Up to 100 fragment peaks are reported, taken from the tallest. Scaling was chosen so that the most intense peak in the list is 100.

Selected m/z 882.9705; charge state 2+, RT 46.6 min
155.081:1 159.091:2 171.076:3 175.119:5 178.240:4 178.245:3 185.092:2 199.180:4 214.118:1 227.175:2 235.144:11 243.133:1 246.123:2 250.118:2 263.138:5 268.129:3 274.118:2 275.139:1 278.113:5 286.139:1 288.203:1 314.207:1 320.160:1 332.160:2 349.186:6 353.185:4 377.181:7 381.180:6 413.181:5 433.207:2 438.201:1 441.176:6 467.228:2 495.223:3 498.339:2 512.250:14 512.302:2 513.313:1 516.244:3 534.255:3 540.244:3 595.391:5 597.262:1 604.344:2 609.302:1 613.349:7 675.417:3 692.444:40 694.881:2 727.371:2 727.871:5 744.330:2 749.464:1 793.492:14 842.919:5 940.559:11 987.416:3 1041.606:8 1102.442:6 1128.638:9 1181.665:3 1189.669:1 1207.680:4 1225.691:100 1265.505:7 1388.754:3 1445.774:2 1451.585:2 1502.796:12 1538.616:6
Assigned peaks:
mz,ion
175.119,y1 +R
288.203,y2 +L
498.339,y4 +PL
595.391,y5 +P
692.444,y6 +P
793.492,y7 +T
940.559,y8 +F
1041.606,y9 +T
1128.638,y10 +S
1225.691,y11 +P
613.349,y11++
1388.754,y12 +Y
694.881,y12++
1445.774,y13 +G
1502.796,y14 +G
263.138,b2 +YV
320.160,b3 +G
377.181,b4 +G
540.244,b5 +Y
675.417,y6-NH3
512.302,y9-H2O++
1207.680,y11-H2O
604.344,y11-H2O++
235.144,a2
349.186,a4
512.250,a5
185.092,int. PS
199.180,int. LL-CO
214.118,int. VGG
227.175,int. LL
268.129,int. PST-H2O
278.113,int. GGY
286.139,int. PST
433.207,int. PSTF
534.255,int. PSTFT
Proposed peptide: YVGGYPSTFTPPPLLR (prob. 99%)
PTMs: none | Chemical formula: C85H125N19O22 | Bonds covered: 13 of 15 | Source protein: Laminin subunit alpha-5 (LAMA5, O15230) | Measured neutral mass: 1763.926 Da | Residues whose order the peaks leave open: Y1-V2, P13-L14

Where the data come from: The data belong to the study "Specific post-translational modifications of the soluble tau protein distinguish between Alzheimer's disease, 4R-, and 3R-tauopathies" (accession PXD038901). The sample material stems from Homo sapiens. Experimental condition: material: post mortem brain cortex. The peptides result from digestion with trypsin. Acquisition: HCD on Orbitrap Fusion Lumos.